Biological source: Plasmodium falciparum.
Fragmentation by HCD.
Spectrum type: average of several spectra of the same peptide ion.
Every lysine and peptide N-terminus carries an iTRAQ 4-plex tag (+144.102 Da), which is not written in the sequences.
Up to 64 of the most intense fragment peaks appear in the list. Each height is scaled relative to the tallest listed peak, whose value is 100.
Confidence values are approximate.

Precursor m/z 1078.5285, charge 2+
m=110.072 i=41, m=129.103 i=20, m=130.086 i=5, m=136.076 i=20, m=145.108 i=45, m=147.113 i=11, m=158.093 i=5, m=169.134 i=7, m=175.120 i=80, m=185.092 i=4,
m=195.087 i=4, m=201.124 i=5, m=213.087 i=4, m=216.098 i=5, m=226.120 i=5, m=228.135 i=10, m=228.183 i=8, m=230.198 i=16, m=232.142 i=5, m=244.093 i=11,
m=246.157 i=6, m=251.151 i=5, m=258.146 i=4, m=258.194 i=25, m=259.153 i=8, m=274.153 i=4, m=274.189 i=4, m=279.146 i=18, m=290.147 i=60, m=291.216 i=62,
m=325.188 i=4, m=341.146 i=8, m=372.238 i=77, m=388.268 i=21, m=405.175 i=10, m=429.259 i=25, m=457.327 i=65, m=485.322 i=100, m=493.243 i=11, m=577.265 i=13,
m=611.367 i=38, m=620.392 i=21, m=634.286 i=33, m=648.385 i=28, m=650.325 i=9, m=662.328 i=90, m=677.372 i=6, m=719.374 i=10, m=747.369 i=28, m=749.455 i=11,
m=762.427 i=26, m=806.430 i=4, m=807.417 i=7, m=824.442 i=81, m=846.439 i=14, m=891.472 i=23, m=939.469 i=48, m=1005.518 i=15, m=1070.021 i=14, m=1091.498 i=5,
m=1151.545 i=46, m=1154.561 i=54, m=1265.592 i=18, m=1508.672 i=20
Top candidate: LNLYNENPDDFKDDR
Reliability: very strong, 99%
Runners-up: nothing close
Mods: only the fixed ones
Formula: C88[13C]6H142N24[15N]2O32
Theoretical neutral mass: 2155.0425 Da
Bond coverage: 13 of 14
Interpreted peaks: [(136.076, "imm. Y"), (145.108, "cleaved tag"), (158.093, "y1-NH3"), (175.120, "y1"), (185.092, "int. PD-CO"), (213.087, "int. PD"), (216.098, "int. NE-CO"), (228.135, "int. NL"), (230.198, "a1"), (244.093, "int. NE"), (258.194, "b1"), (290.147, "y2"), (341.146, "int. ENP"), (372.238, "b2"), (405.175, "y3"), (457.327, "a3"), (485.322, "b3"), (620.392, "a4"), (648.385, "b4"), (650.325, "int. DDFK"), (677.372, "y4"), (762.427, "b5"), (806.430, "y5-H2O"), (807.417, "y5-NH3"), (824.442, "y5"), (891.472, "b6"), (939.469, "y6"), (1005.518, "b7"), (1070.021, "p-NH3^2"), (1151.545, "y8"), (1265.592, "y9"), (1508.672, "y11")]